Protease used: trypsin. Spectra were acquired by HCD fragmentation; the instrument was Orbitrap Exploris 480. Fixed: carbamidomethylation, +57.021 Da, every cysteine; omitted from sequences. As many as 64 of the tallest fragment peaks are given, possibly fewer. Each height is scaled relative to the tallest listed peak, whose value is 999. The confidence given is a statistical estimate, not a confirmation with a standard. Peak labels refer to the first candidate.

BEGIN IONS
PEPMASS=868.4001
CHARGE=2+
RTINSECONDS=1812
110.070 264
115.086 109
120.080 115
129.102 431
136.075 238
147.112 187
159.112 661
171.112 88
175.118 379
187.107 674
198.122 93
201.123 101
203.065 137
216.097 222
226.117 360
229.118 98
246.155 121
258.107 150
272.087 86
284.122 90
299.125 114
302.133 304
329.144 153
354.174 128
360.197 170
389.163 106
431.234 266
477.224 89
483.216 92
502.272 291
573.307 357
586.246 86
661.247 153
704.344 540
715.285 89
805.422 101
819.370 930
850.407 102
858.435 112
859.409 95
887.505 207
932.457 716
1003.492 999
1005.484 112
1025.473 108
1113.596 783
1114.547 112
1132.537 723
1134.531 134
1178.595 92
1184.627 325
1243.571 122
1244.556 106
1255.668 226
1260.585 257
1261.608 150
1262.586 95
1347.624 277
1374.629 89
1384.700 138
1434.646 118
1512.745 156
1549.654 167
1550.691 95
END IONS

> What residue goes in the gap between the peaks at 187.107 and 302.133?
Observed 115.026, residue mass 115.027, matched to aspartate (D).

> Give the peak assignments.
175.118 is y1 +R, 246.155 is y2 +A, 360.197 is y3 +N, 431.234 is y4 +A, 502.272 is y5 +A, 573.307 is y6 +A, 704.344 is y7 +M, 819.370 is y8 +D, 932.457 is y9 +L, 1003.492 is y10 +A, 1132.537 is y11 +E, 1260.585 is y12 +Q, 1347.624 is y13 +S, 1434.646 is y14 +S, 187.107 is b2 +SV, 302.133 is b3 +D, 389.163 is b4 +S, 1243.571 is y12-NH3, 284.122 is b3-H2O, 586.246 is b6-H2O, 715.285 is b7-H2O, 159.112 is a2, 201.123 is internal LD-CO, 203.065 is internal DS, 216.097 is internal SQ, 229.118 is internal LD, 258.107 is internal QE, 329.144 is internal QEA

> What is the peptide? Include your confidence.
SVDSSQEALDMAAANAR, very high, 99%

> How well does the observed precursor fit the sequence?
The theoretical m/z is 868.3994, which gives an error of +0.8 ppm.